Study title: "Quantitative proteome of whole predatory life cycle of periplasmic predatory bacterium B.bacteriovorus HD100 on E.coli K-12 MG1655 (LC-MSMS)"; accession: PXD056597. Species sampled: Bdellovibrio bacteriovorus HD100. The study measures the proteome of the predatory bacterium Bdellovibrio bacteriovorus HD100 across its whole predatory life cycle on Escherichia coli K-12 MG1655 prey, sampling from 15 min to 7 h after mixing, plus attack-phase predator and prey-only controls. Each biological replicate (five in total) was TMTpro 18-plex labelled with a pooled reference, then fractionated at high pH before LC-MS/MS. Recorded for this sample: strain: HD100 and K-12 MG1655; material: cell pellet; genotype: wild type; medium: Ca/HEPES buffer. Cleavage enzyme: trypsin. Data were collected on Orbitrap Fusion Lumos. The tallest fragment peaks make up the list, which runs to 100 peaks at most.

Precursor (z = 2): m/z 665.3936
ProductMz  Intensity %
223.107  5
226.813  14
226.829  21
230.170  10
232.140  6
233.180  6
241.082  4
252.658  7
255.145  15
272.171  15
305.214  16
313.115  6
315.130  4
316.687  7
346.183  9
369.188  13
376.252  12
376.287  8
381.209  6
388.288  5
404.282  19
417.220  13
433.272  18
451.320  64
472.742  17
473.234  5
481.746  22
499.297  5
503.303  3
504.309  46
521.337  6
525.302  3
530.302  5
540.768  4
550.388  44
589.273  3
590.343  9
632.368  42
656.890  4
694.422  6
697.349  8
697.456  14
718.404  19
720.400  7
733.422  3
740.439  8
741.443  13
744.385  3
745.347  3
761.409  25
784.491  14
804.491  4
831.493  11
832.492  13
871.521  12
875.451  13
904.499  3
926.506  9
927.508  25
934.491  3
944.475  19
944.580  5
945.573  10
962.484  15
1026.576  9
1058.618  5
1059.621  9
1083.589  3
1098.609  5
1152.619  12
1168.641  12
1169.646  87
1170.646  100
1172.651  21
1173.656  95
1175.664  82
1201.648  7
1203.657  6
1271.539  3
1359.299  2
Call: [TMTpro]-VGEQLLNPR
Probability: 0.90
Mods: a TMTpro tag on the N-terminus; Formula: C52[13C]7H101N15[15N]2O17; Calculated mass: 1328.7737 Da; Matched intensity: 13%; Organism: Bdellovibrio bacteriovorus; Measured neutral mass: 1328.773 Da
Annotated peaks:
mz,ion
255.145,y2-NH3
272.171,y2
305.214,tag ion
369.188,y3-NH3
376.287,a1
404.282,b1
499.297,y4
590.343,b3
718.404,b4
740.439,y6
831.493,b5
926.506,y8
944.580,b6
1058.618,b7
Another precursor seems to contribute: [TMTpro]-AGAQENSYSSFVK[TMTpro] (3+), giving b2 433.272, y1 451.320, b3 504.309, y2 550.388, b4 632.368, y3 697.456, b5 761.409, y4 784.491, y5 871.521, b6 875.451, b7 962.484